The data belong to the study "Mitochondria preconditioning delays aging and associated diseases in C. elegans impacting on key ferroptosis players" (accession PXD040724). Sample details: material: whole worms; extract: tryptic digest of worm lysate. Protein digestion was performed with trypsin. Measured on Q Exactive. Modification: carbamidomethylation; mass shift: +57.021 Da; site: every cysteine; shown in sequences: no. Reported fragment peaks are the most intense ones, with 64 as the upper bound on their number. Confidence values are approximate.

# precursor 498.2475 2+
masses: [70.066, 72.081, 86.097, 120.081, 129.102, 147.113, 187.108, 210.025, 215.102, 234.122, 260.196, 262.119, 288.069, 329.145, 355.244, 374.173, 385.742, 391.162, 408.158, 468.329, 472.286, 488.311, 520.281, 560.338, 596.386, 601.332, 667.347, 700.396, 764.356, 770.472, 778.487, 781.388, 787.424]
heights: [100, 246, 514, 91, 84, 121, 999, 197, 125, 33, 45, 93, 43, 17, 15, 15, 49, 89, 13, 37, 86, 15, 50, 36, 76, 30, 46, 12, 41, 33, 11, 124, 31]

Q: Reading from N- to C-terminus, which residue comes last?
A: K = lysine.

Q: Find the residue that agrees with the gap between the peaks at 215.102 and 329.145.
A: The difference is 114.043, which corresponds to asparagine (N), residue mass 114.043.

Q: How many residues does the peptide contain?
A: Number of residues: 8.

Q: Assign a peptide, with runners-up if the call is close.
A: DVNFEMIK
Estimated probability: 99%

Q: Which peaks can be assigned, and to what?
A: y1 (147.113), y2 (260.196), y4 (520.281), y5 (667.347), y6 (781.388), b2 (215.102), b3 (329.145), y1-H2O (129.102), y6-NH3 (764.356), a2 (187.108), int NF-CO (234.122), int NF (262.119), int EMI (374.173), int NFE (391.162), int FEM (408.158), imm. V (72.081), imm. L/I (86.097), imm. F (120.081)

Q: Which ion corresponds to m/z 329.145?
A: That peak, m/z 329.145, is b3: the first 3 residues (DVN), charge 1+.

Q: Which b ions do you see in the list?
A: b2 and b3.

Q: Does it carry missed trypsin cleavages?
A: There are none.

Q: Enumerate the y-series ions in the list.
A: y1, y2, y4, y5 and y6.